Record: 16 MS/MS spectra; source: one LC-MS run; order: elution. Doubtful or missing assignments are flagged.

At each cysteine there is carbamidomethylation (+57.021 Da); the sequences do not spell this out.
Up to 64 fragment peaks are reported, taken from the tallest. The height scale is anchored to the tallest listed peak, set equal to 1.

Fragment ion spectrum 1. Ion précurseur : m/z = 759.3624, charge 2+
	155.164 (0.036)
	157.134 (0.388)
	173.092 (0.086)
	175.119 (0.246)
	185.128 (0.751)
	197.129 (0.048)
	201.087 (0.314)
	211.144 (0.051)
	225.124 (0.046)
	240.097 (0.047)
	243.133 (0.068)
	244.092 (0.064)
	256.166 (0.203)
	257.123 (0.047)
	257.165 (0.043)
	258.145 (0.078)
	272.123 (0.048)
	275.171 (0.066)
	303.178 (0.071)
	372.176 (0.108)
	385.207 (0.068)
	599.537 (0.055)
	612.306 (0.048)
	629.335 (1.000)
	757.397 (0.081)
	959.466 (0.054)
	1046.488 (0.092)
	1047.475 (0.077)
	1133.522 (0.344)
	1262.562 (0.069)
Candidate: LAAESSS(+27.99)SQPTQQR (confidence 40%); LAAESSSS(+27.99)QPTQQR (confidence 40%); LAAESS(+27.99)SSQPTQQR (confidence 5%)
Localization is not certain.
Taxon: Mus musculus
Peaks accounted for, assuming the first:
157.134  a2
173.092  int. AE-CO
175.119  y1
185.128  b2
201.087  int. AE
256.166  b3
257.123  int. QQ
272.123  int. AAE
303.178  y2
385.207  b4
612.306  y5-NH3
629.335  y5
757.397  y6
1046.488  y9
1133.522  y10
1262.562  y11

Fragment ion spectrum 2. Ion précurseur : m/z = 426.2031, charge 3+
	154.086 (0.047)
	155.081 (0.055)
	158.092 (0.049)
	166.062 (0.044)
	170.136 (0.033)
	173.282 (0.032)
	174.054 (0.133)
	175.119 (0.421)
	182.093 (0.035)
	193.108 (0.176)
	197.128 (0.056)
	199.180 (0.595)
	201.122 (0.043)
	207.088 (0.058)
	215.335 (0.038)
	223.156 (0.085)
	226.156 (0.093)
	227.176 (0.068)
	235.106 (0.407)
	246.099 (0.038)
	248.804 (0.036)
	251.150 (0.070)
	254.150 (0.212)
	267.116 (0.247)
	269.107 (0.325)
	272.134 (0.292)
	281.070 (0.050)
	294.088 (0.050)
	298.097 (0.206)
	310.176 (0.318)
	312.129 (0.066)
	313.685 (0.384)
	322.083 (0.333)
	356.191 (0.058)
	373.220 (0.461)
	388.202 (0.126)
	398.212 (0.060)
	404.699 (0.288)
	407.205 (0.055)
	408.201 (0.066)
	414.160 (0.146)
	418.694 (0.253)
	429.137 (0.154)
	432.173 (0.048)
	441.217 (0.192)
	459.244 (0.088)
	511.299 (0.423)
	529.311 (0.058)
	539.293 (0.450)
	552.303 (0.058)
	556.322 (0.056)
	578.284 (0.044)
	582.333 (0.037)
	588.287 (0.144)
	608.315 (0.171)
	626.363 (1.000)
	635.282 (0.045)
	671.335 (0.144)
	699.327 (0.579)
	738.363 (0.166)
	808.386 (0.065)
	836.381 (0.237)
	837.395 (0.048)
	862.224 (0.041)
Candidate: S(+27.99)RPGLCHMYK (confidence 55%); (+27.99)-SRPGLCHMYK (confidence 25%)
Localization is not certain.
Peaks accounted for, assuming the first:
272.134  b2
310.176  y2
408.201  b4-H2O
418.694  b7++
429.137  int. CHM
432.173  int. HMY
441.217  y3
511.299  a5
539.293  b5
699.327  b6
808.386  a7
836.381  b7

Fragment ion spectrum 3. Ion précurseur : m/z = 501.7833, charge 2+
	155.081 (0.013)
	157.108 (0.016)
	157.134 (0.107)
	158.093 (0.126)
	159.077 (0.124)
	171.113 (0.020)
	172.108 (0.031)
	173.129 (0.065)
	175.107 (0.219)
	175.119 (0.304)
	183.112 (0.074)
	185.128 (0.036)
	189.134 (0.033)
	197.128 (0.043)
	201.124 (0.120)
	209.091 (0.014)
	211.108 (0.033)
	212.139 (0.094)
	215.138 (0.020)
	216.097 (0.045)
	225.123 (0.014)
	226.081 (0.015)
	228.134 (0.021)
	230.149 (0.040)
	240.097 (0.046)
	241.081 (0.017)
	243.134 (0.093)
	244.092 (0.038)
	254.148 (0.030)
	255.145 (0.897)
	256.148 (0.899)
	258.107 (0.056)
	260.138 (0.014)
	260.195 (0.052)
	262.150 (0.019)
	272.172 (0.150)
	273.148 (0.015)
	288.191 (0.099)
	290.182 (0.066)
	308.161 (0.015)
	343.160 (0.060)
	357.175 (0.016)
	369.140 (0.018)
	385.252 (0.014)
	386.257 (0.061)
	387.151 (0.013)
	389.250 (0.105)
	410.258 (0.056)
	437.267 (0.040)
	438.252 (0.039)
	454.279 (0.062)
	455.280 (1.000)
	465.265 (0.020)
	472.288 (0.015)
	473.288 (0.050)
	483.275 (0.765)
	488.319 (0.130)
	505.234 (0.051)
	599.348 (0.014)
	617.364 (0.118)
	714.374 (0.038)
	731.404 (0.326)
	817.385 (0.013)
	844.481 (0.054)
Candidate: SAINEVVTR(+14.02) (confidence 90%)
Calculated mass: 1001.5506 Da; Taxon: Mus musculus
Peaks accounted for:
159.077  b2
172.108  y1-NH3
189.134  y1
254.148  b3-H2O
272.172  y2-H2O
290.182  y2
389.250  y3
488.319  y4
599.348  y5-H2O
617.364  y5
714.374  y6-NH3
731.404  y6
844.481  y7

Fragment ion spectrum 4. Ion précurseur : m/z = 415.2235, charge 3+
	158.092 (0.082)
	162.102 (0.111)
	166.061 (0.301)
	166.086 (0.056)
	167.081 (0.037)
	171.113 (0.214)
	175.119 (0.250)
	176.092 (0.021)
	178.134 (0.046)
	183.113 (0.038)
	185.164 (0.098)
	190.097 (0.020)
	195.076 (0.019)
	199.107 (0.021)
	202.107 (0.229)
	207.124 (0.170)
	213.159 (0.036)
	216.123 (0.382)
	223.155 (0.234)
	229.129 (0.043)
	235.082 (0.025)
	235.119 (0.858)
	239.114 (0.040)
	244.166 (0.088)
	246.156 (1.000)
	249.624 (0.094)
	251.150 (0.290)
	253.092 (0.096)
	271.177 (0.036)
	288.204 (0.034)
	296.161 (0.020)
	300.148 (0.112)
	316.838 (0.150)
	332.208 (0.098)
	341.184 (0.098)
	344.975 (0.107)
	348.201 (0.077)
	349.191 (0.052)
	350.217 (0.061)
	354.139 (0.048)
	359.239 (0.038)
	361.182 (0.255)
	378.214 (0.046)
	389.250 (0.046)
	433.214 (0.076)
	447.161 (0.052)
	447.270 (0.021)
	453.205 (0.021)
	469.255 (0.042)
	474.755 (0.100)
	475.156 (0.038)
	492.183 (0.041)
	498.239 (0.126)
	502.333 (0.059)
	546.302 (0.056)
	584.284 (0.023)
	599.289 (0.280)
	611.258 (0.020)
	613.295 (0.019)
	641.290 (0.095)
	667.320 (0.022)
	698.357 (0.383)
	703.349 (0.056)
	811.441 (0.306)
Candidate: (+27.99)-GIPHLVTHDAR (confidence 85%)
Calculated mass: 1242.6469 Da
Peaks accounted for:
158.092  y1-NH3
171.113  a2
175.119  y1
185.164  int. LV-CO
199.107  b2
207.124  int. PH-CO
213.159  int. LV
223.155  int. HL-CO
229.129  y2-NH3
235.119  int. PH
239.114  int. TH
246.156  y2
249.624  y4++
251.150  int. HL
253.092  int. HD
296.161  b3
300.148  y5++
316.838  y8+++
348.201  int. IPH
349.191  y9+++
350.217  int. HLV
354.139  int. THD
361.182  y3
447.270  int. PHLV
474.755  y8++
498.239  y4
546.302  b5
599.289  y5
698.357  y6
811.441  y7

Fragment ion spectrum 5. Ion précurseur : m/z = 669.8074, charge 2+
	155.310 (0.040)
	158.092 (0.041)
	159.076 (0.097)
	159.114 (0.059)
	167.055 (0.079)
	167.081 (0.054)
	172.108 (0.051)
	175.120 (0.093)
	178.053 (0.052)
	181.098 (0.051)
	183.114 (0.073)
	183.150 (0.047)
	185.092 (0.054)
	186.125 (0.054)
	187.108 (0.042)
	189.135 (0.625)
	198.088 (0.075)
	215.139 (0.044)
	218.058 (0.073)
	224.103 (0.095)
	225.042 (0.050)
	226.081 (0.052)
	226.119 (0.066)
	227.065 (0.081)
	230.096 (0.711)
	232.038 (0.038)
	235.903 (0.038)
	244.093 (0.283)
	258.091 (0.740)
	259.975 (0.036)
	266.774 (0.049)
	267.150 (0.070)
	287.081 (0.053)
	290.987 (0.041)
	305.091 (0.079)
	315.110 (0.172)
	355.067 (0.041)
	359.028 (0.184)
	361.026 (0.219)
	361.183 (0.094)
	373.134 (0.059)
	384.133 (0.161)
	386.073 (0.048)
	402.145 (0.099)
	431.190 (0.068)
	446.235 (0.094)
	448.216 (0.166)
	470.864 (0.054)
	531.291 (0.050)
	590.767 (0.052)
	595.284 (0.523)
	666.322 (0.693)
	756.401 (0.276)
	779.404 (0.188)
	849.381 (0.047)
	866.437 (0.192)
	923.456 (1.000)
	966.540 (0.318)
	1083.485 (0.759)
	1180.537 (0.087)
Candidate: SAPCGSLAFSGDR(+14.02) (confidence 70%); SAPCGSLAFSGD(+14.02)R (confidence 20%)
Localization is not certain.
Taxon: Mus musculus
Peaks accounted for, assuming the first:
159.076  b2
172.108  y1-NH3
189.135  y1
218.058  int. CG
230.096  int. PC-CO
258.091  int. PC
287.081  int. CGS-H2O
305.091  int. CGS
315.110  int. PCG
361.183  y3
402.145  int. PCGS
431.190  y4-NH3
448.216  y4
590.767  y11++
595.284  y5
666.322  y6
779.404  y7
866.437  y8
923.456  y9
1083.485  y10
1180.537  y11

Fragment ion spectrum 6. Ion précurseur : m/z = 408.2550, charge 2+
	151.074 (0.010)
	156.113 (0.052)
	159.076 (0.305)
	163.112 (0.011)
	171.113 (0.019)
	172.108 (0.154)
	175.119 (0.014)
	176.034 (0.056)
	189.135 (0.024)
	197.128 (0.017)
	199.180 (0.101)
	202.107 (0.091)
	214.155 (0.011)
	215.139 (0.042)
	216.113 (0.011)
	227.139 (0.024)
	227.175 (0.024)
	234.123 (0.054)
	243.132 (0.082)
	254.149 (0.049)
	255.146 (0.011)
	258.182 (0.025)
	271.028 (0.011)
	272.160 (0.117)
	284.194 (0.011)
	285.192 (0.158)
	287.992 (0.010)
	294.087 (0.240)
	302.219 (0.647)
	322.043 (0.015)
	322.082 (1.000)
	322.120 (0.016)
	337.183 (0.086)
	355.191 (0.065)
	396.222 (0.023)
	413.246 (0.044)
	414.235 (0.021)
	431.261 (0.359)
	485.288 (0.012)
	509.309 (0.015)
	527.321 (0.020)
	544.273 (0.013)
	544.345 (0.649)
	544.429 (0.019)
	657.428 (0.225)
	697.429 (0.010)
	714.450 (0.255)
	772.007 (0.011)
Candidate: TGLLELR(+14.02) (confidence 90%)
Calculated mass: 814.4913 Da; Taxon: Mus musculus
Peaks accounted for:
159.076  b2
171.113  int. GL
172.108  y1-NH3
189.135  y1
199.180  int. LL-CO
215.139  int. LE-CO
227.175  int. LL
243.132  int. LE
254.149  b3-H2O
272.160  b3
285.192  y2-NH3
302.219  y2
413.246  y3-H2O
414.235  y3-NH3
431.261  y3
527.321  y4-NH3
544.345  y4
657.428  y5
697.429  y6-NH3
714.450  y6

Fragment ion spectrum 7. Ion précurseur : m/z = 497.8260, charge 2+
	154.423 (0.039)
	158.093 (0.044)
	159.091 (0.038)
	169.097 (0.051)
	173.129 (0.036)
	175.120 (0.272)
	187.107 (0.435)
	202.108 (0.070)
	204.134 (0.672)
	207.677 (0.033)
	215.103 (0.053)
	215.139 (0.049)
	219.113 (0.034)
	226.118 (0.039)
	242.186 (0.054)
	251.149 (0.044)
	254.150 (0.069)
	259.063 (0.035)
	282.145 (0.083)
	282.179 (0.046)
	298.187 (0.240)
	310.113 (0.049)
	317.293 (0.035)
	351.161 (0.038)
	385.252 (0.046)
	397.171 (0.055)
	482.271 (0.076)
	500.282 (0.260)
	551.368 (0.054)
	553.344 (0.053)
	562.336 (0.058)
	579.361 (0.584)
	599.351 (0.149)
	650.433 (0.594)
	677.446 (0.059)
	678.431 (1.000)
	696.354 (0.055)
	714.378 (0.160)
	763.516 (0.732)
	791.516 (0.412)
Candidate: (+27.99)-LRPIAVIKG (confidence 70%)
Peaks accounted for:
187.107  y2-NH3
204.134  y2
242.186  int. IK
282.179  int. PIA
298.187  b2
551.368  a5
562.336  b5-NH3
579.361  b5
650.433  a6
678.431  b6
763.516  a7
791.516  b7

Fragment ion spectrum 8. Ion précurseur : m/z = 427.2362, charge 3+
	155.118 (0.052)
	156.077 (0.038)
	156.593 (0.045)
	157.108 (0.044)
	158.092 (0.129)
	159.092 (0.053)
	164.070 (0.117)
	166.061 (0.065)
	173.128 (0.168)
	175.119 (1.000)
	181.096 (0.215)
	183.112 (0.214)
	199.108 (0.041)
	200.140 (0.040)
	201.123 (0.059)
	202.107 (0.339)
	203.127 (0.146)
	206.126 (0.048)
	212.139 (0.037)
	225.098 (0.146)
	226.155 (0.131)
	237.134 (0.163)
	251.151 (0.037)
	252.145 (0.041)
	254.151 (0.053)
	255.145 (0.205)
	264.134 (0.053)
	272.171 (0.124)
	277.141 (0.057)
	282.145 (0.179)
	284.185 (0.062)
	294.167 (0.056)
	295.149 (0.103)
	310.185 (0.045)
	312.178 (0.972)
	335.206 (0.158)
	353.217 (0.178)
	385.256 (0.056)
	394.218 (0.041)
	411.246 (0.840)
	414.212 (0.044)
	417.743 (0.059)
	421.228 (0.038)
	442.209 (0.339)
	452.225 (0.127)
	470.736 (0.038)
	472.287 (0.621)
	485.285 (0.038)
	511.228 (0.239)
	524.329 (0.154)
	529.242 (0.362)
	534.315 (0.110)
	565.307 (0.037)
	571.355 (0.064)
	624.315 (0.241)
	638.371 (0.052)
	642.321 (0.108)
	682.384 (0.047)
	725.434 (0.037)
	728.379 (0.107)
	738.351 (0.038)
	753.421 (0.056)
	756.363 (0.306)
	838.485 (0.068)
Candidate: (+27.99)-YLHSLNIVHR (confidence 90%)
Calculated mass: 1278.6833 Da; Taxon: Mus musculus
Peaks accounted for:
156.593  y2++
157.108  y1-H2O
158.092  y1-NH3
164.070  a1
173.128  int. SL-CO
175.119  y1
183.112  int. SL-H2O
201.123  int. SL
206.126  y3++
225.098  int. HS
237.134  int. VH
251.151  int. LH
254.151  y4-NH3++
294.167  y2-H2O
295.149  y2-NH3
312.178  y2
394.218  y3-NH3
411.246  y3
414.212  a3
421.228  p-H2O+++
442.209  b3
452.225  int. HSLN
511.228  b4-H2O
524.329  y4
529.242  b4
624.315  b5-H2O
638.371  y5
642.321  b5
738.351  b6-H2O
756.363  b6
838.485  y7

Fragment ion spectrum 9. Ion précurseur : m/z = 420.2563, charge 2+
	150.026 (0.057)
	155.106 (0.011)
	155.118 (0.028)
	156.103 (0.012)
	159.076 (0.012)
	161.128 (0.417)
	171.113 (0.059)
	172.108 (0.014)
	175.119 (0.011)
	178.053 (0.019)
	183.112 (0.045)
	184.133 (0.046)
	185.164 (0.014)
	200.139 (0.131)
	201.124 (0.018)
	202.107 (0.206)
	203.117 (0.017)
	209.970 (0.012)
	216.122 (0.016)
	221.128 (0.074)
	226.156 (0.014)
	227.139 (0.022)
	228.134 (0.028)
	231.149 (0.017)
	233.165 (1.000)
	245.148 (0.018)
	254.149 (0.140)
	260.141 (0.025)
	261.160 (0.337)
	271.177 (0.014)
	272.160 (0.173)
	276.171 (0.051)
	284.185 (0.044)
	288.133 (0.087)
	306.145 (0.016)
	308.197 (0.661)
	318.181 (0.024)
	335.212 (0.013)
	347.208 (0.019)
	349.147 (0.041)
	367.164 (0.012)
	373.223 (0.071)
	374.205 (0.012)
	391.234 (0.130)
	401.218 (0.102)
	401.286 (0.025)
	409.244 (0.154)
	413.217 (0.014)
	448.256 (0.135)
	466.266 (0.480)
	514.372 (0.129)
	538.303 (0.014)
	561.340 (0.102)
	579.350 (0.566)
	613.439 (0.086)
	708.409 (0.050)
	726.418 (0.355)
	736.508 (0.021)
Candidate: no confident match

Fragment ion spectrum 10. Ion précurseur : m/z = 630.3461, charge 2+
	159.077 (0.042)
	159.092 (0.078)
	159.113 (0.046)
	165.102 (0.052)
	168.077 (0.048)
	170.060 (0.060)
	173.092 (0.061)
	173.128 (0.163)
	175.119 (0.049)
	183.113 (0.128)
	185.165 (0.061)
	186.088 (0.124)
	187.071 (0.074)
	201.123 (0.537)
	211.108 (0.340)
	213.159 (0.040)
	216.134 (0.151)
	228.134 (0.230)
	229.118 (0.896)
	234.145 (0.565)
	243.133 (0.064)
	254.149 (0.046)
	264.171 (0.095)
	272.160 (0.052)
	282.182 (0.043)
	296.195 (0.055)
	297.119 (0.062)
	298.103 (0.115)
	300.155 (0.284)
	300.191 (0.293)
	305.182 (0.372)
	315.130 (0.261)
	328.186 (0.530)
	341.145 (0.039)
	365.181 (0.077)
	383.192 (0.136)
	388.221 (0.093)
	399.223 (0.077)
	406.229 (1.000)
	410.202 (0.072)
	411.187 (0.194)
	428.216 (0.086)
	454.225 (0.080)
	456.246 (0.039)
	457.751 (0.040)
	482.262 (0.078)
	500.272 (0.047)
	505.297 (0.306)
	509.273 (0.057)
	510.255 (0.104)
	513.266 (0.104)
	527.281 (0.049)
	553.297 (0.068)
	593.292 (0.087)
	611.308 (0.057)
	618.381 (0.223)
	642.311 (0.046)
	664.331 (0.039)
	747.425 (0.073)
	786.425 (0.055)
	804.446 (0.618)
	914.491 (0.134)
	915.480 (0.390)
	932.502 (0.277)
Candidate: (+27.99)-SLVQGELVTASK (confidence 85%)
Calculated mass: 1258.6769 Da; Taxon: Mus musculus
Peaks accounted for:
159.077  int. AS
173.092  int. TA
185.165  int. LV-CO
186.088  int. QG
187.071  int. GE
201.123  a2
211.108  b2-H2O
213.159  int. LV
216.134  y2-H2O
228.134  int. VQ
229.118  b2
234.145  y2
243.133  int. EL
254.149  int. VTA-H2O
272.160  int. VTA
297.119  int. QGE-H2O
300.155  int. GEL
300.191  a3
305.182  y3
315.130  int. QGE
328.186  b3
388.221  y4-H2O
399.223  int. GELV
406.229  y4
428.216  int. QGEL
456.246  b4
457.751  y9-H2O++
505.297  y5
513.266  b5
618.381  y6
642.311  b6
747.425  y7
804.446  y8
914.491  y9-H2O
915.480  y9-NH3
932.502  y9

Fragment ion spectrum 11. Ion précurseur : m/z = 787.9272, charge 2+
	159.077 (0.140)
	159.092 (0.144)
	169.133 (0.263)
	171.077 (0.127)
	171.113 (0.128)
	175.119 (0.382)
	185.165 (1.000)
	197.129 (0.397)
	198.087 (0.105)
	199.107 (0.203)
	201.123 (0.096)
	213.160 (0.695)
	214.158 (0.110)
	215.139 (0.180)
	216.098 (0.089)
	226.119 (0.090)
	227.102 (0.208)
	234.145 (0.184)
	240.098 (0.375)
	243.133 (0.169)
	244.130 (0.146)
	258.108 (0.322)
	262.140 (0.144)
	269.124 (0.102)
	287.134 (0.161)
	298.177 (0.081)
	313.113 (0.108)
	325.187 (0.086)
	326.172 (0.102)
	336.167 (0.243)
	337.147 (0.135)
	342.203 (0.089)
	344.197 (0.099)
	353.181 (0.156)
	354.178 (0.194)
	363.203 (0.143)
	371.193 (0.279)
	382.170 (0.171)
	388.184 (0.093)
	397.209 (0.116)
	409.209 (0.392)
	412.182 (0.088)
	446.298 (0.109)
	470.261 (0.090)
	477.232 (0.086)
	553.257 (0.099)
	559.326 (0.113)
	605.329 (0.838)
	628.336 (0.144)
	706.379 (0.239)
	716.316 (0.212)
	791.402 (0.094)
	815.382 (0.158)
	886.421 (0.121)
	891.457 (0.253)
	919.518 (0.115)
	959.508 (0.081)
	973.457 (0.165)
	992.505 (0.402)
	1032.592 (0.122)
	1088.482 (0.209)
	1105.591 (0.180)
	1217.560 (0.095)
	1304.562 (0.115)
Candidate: VLEQLTGQTPVFS(+27.99)K (confidence 90%)
Calculated mass: 1573.8352 Da; Taxon: Mus musculus
Peaks accounted for:
185.165  a2
213.160  b2
244.130  y2-H2O
262.140  y2
269.124  int. TGQ-H2O
287.134  int. TGQ
298.177  int. TPV
342.203  b3
344.197  int. PVF
353.181  int. LEQ-H2O
371.193  int. LEQ
388.184  int. TGQT
409.209  y3
470.261  b4
605.329  y5
706.379  y6
891.457  y8
992.505  y9
1105.591  y10

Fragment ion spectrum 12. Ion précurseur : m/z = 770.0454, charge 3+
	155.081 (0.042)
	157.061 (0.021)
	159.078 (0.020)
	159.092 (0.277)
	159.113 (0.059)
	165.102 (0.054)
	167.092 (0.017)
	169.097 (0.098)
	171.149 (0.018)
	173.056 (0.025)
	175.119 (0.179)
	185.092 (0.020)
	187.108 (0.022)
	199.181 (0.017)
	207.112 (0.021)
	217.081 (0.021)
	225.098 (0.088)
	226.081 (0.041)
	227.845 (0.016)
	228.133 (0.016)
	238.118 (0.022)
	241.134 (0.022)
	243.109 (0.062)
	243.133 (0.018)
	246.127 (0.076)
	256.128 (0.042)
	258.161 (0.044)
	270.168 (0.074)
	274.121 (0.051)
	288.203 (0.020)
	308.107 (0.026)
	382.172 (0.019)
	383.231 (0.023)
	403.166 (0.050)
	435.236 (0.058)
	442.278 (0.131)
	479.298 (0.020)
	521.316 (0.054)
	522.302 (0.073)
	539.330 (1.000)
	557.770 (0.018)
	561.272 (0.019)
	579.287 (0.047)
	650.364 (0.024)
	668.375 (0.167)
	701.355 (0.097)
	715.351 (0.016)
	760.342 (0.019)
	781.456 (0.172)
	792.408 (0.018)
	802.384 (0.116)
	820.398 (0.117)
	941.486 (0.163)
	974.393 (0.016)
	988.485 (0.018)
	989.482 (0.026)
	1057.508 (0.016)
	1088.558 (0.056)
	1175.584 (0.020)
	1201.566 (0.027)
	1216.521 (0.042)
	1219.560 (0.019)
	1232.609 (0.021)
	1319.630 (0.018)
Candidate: SPLHSGPGSPASGSFCLEPPGLR picked at isotope +1 (confidence 99%)
Calculated mass: 2306.1114 Da; Taxon: Mus musculus
Peaks accounted for:
155.081  int. GP
159.078  int. AS
169.097  int. PA
175.119  y1
185.092  b2
225.098  int. HS
238.118  int. SPA-H2O
243.133  int. LE
246.127  int. CL-CO
256.128  int. SPA
270.168  y5++
274.121  int. CL
288.203  y2
308.107  int. FC
403.166  int. CLE
435.236  b4
442.278  y4
522.302  y5-NH3
539.330  y5
557.770  b13-H2O++
561.272  b6-H2O
579.287  b6
650.364  y6-H2O
668.375  y6
715.351  b8-H2O
781.456  y7
802.384  b9-H2O
820.398  b9
941.486  y8
988.485  b11
989.482  b11 iso1
1057.508  b12-H2O
1088.558  y9
1175.584  y10
1201.566  b14-H2O
1219.560  b14
1232.609  y11
1319.630  y12

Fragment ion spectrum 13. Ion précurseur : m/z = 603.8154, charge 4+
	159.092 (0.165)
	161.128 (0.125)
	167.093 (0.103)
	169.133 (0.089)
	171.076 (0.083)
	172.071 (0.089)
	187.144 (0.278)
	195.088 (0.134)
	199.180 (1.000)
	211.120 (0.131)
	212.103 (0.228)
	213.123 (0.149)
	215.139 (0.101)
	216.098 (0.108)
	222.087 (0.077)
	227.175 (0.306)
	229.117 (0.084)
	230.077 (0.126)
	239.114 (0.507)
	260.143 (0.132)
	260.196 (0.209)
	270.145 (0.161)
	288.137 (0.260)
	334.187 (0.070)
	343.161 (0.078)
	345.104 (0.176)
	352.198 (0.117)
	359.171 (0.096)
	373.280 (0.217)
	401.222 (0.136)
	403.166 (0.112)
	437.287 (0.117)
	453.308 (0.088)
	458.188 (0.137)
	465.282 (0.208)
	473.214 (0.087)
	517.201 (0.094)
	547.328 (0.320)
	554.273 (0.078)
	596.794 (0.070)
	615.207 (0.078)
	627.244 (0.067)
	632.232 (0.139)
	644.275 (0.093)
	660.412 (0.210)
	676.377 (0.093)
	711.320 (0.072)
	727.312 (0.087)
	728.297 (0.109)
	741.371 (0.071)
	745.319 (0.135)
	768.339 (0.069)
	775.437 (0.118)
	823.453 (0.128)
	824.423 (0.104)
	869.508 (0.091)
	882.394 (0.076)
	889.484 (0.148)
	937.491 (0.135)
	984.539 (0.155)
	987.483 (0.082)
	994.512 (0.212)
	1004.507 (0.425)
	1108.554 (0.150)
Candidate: IITHPNFNGNTLDNDIM(+15.99)LIKL (confidence 90%)
Calculated mass: 2411.2519 Da; Taxon: Sus scrofa
Peaks accounted for:
187.144  y3++
199.180  a2
227.175  b2
260.196  y2
334.187  int. ITH-H2O
343.161  int. LDN
345.104  int. DND
352.198  int. ITH
359.171  int. PNF
373.280  y3
437.287  a4
458.188  int. LDND
465.282  b4
473.214  int. PNFN
596.794  b11-NH3++
644.275  int. PNFNGN
676.377  b6
823.453  b7
937.491  b8
994.512  b9
1108.554  b10

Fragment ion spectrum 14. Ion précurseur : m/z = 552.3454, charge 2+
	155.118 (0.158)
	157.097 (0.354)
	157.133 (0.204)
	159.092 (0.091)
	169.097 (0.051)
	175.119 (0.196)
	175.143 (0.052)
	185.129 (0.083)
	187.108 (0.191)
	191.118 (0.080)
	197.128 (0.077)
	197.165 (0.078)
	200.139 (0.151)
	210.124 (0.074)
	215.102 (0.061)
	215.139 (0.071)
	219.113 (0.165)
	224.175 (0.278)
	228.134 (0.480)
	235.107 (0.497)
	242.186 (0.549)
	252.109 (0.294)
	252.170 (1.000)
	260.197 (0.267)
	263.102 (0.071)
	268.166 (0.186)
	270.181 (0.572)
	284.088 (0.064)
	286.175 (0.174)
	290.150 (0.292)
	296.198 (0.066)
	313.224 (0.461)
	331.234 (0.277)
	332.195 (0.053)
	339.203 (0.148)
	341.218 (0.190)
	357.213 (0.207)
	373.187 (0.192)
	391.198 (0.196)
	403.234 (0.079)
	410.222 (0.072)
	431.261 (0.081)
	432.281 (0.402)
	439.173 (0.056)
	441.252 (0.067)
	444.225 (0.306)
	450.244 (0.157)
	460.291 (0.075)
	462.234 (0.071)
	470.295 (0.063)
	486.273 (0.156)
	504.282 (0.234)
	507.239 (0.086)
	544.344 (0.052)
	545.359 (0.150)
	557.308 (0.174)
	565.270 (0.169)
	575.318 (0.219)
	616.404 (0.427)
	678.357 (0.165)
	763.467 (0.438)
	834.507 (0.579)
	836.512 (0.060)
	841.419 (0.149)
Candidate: (+27.99)-KIAFAITAIK (confidence 75%); K(+27.99)IAFAITAIK (confidence 15%)
Localization is not certain.
Peaks accounted for, assuming the first:
157.097  b1
157.133  int. IA-CO
185.129  int. IA
191.118  int. AF-CO
197.128  int. IT-H2O
215.139  int. IT
219.113  int. AF
242.186  a2
252.170  b2-H2O
260.197  y2
268.166  int. AIT-H2O
270.181  b2
286.175  int. AIT
290.150  int. AFA
313.224  a3
331.234  y3
332.195  int. IAF
341.218  b3
357.213  int. AITA
403.234  int. IAFA
432.281  y4
616.404  y6
763.467  y7
834.507  y8

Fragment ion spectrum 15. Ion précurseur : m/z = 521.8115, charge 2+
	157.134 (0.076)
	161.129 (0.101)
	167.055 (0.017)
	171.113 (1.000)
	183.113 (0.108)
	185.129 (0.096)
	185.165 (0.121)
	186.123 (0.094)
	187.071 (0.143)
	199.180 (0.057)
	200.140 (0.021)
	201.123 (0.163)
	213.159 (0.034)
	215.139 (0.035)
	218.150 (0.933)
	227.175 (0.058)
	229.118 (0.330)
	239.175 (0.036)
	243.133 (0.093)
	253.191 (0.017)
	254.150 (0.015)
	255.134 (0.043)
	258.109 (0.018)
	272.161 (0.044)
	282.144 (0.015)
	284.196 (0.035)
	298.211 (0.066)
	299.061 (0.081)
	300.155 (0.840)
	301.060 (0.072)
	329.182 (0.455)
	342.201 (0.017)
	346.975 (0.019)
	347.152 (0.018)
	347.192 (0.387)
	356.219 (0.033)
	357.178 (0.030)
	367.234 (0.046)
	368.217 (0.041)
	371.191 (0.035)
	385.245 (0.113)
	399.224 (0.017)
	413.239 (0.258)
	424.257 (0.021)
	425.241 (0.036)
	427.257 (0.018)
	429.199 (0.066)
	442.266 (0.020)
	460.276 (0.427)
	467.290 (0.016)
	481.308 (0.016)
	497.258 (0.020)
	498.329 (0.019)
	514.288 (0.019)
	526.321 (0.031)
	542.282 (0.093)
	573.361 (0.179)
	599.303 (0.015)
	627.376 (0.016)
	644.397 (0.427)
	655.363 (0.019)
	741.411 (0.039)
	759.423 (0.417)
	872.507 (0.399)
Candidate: none found

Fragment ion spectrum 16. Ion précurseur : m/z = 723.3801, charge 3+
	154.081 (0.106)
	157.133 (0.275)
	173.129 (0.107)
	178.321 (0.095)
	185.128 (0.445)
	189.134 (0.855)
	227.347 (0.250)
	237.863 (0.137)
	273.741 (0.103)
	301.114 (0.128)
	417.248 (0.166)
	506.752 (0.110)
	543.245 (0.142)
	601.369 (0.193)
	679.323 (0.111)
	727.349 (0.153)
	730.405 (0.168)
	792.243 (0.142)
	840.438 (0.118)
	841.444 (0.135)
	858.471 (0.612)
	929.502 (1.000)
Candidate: ALINADELANDVAGAEALLDR(+14.02) (confidence 35%)
Peaks accounted for:
157.133  a2
185.128  b2
189.134  y1
301.114  int. NAD
417.248  y3
601.369  y5
727.349  b7
730.405  y6
840.438  b8
841.444  y8-NH3
858.471  y8
929.502  y9

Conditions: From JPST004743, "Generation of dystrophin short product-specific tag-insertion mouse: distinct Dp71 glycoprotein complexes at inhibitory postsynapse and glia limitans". Species sampled: Mus musculus. The peptides result from digestion with trypsin. Instrument and fragmentation method: Q Exactive, HCD.